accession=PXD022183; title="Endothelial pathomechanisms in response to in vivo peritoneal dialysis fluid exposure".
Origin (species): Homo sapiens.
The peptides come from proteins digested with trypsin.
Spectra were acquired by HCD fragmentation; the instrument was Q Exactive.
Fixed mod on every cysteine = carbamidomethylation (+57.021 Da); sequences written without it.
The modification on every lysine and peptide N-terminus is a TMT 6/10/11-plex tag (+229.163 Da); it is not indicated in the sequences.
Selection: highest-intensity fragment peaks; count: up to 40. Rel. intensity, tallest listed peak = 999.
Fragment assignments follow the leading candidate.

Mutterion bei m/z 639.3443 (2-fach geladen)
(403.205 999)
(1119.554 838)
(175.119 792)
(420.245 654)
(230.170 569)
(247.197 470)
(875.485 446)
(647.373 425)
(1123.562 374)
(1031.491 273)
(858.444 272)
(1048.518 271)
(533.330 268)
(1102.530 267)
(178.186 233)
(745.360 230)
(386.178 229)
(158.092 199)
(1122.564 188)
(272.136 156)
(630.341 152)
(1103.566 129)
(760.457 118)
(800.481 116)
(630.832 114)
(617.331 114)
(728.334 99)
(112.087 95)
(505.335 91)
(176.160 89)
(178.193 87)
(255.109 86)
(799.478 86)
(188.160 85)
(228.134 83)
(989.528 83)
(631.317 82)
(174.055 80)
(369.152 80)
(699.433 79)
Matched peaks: y(1) (175.12), y(3) (403.21), y(5) (631.32), y(6) (745.36), y(7) (858.44), b(1) (420.25), b(2) (533.33), b(3) (647.37), b(4) (760.46), b(5) (875.49), b(6) (989.53), b(7) (1103.57), y(1)-17 (158.09), y(2)-17 (272.14), y(3)-17 (386.18), y(6)-17 (728.33), a(2) (505.34), p-18^2 (630.34), p-17^2 (630.83), int IN (228.13), immonium R-17 (112.09), tag ion (230.17)
Top candidate: W[Trp->Kynurenin]INLDNNR [probable]
Formula: C52[13C]4H89N16[15N]O17
Calculated mass: 1276.6727 Da
Precursor mass error: +1.1 ppm
Bonds covered: 7 of 7
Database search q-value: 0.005
Source protein: Prolargin (PRELP, P51888)
Position in protein: 130-137
Observed mass: 1276.674 Da
Residues the ladder does not order: none